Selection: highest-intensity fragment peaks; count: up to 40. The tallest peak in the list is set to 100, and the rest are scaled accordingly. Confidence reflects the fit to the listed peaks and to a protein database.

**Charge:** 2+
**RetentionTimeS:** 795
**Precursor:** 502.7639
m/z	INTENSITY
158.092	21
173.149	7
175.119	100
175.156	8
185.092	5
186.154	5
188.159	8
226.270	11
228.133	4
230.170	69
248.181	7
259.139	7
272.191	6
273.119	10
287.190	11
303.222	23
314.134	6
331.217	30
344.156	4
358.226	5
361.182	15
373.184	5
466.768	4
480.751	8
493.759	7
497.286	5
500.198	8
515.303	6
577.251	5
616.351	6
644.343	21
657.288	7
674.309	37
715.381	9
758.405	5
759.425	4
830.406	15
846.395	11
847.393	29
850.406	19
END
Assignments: 175.119 is y1; 361.182 is y3; 577.251 is y5; 674.309 is y6; 331.217 is b1; 515.303 is b3; 644.343 is b4; 715.381 is b5; 830.406 is b6; 158.092 is y1-NH3; 273.119 is y2-NH3; 344.156 is y3-NH3; 657.288 is y6-NH3; 497.286 is b3-H2O; 303.222 is a1; 616.351 is a4; 493.759 is precursor-H2O++; 185.092 is internal PS; 314.134 is internal PSE; 500.198 is internal PSEAD; 230.170 is tag ion
Candidates, best first:
1. [TMT6plex]-TPSEADR (confidence 98%)
Modified residues: a TMT 6/10/11-plex tag on the N-terminus | Elemental formula: C38[13C]4H70N11[15N]O16 | Precursor error: -0.5 ppm | Intensity explained: 71% | Bond coverage: 6 of 6 | Protein's organism: Homo sapiens | Precursor neutral mass: 1003.513 Da | Residues whose order the peaks leave open: none

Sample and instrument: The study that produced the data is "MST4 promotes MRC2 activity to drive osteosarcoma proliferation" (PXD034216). organism=Homo sapiens. Conditions of this sample: strain: SaOS-2; material: osteosarcoma cells; tmt mix: MST4 overexpression and empty vector control, three replicates each. The enzyme used for digestion was trypsin. Run on Orbitrap Fusion, fragmented with HCD.